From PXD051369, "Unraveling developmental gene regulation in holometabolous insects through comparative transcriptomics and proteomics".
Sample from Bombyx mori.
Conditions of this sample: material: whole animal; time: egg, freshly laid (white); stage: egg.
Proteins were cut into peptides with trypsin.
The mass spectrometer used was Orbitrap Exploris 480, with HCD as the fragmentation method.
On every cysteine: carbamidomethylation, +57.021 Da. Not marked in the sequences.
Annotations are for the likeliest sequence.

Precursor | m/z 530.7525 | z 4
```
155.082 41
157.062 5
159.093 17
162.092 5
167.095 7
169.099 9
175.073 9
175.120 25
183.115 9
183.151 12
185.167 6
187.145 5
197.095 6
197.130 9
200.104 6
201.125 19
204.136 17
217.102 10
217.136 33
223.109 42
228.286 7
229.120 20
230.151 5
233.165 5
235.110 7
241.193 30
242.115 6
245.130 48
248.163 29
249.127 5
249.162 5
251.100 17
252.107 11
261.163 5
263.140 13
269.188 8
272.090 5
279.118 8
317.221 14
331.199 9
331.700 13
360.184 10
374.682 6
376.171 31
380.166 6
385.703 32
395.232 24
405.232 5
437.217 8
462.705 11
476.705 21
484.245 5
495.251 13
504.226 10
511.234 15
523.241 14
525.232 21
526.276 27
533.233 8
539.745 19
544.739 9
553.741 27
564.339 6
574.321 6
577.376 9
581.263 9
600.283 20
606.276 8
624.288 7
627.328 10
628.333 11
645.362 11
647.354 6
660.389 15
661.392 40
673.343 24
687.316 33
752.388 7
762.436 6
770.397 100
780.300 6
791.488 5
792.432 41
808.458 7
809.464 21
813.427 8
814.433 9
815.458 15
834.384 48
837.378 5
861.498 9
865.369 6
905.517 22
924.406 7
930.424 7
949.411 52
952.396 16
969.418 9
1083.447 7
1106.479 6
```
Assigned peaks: b2 (155.082), y2-H2O (230.151), b3 (242.115), y2 (248.163), int. PFM (376.171), int. MFT (380.166), y6++ (385.703), y3 (395.232), int. PFMF (523.241), y4 (526.276), b11-H2O++ (544.739), b11++ (553.741), int. PFMFT (624.288), y5 (673.343), y6-H2O (752.388), y6 (770.397), b10 (969.418), b11 (1106.479)
Assignment: GPSSDSMHLGHMIPFMFTK (0.99)
Chemical formula: C94H142N24O26S3
Theoretical neutral mass: 2118.9689 Da
Mass error: +5.6 ppm
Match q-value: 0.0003
Organism: Bombyx mori
Observed mass: 2118.981 Da
Residues the ladder does not order: G1-P2, S4-G10, M12-I13, T18-K19
Likely interfering peptide: IDFSYFDR (2+), giving y1 (175.120), b2 (229.120), y3 (437.217), y4 (600.283), y5 (687.316), y6 (834.384), y7 (949.411)